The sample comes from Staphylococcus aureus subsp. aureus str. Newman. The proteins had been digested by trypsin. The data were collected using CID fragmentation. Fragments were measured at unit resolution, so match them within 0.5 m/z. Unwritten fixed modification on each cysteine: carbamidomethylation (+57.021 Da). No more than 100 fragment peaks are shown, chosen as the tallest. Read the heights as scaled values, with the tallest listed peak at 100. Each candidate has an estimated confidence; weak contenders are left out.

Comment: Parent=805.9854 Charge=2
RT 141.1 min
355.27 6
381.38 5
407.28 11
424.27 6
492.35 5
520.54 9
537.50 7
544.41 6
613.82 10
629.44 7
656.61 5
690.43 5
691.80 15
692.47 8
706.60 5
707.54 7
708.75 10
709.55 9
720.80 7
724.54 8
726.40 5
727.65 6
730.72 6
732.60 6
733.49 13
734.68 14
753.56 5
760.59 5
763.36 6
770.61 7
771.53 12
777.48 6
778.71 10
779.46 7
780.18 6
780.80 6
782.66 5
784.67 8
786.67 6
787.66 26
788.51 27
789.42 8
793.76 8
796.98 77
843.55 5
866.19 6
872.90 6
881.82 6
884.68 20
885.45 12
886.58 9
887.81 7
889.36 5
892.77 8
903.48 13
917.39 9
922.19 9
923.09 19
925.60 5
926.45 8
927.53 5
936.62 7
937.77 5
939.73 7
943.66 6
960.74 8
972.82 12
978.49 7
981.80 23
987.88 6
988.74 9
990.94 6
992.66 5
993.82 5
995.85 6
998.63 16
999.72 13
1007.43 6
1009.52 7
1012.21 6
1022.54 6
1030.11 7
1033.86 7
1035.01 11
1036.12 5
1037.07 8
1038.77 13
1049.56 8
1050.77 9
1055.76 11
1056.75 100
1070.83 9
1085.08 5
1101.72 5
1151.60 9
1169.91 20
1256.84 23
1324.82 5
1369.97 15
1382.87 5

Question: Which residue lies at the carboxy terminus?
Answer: K, that is, lysine.

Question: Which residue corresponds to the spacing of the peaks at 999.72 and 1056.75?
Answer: Taking the difference yields 57.03, in agreement with glycine (G), residue mass 57.02.

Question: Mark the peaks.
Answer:
381.38	y3
544.41	y4
771.53	y6
884.68	y7
999.72	y8
1056.75	y9
1169.91	y10
1256.84	y11
1369.97	y12
355.27	b3
727.65	b7
753.56	y6-H2O
1038.77	y9-H2O
424.27	b4-H2O
537.50	b5-H2O
936.62	b9-H2O
1050.77	b10-NH3
796.98	precursor-H2O^2
937.77	b9-H2O isotope

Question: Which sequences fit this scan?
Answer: QLLSIGDLNLYLLK(+8.01) (very strong)

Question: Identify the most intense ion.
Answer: It is y9 at m/z 1056.75: the last 9 residues (GDLNLYLLK), charge 1+.

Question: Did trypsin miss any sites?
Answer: No site was missed.

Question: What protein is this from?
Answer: Phage protein (CNH36_05710, A0A2W2Z312), residues 20 to 33.